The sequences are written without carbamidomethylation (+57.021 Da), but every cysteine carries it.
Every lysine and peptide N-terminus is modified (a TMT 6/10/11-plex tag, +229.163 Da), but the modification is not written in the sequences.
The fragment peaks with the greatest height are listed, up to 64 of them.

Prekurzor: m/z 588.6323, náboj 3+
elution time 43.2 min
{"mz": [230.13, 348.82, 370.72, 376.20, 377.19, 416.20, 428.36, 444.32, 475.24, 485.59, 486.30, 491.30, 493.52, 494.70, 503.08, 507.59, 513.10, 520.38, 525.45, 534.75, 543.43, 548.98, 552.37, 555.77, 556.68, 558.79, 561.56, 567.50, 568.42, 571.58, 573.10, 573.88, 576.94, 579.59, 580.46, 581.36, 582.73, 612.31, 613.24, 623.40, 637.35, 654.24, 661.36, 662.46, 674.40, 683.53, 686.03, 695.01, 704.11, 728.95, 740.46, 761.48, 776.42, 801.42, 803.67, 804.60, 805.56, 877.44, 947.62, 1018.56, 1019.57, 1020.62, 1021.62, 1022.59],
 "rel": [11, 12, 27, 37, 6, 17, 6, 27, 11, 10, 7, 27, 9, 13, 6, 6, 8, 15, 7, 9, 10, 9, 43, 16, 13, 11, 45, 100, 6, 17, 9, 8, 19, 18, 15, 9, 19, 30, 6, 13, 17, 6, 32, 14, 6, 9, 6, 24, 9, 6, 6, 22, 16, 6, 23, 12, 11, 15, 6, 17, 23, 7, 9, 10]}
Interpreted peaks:
ion	m/z
b4 2+	370.72
y1	376.20
y1 13C	377.19
b5 2+	444.32
b2	475.24
y2	491.30
b6 2+	494.70
b7-H2O 2+	543.43
b7 2+	552.37
y8 2+	576.94
precursor-H2O 3+	582.73
b3	612.31
b3 13C	613.24
b9 2+	637.35
y4	661.36
y4 13C	662.46
b10 2+	695.01
b4	740.46
y5	776.42
y6	877.44
Top hit: NMHQM[Oxidation]TDGLDK (confidence 99%)
Modified residues: oxidation on M5
Molecular formula: C67[13C]8H124N18[15N]2O24S2
Calculated mass: 1762.8748 Da
Precursor error: +0.2 ppm
Share of listed intensity explained: 40%
Backbone bonds with an ion: 8 of 10
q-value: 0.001
Order taken from the database: N1-M2, G8-L9

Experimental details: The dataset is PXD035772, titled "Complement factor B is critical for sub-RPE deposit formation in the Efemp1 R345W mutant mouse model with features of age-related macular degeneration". Sampled organism(s): Mus musculus. Proteolysis: trypsin. Instrument: Orbitrap Fusion Lumos, CID. Fragment tolerance: 0.5 m/z.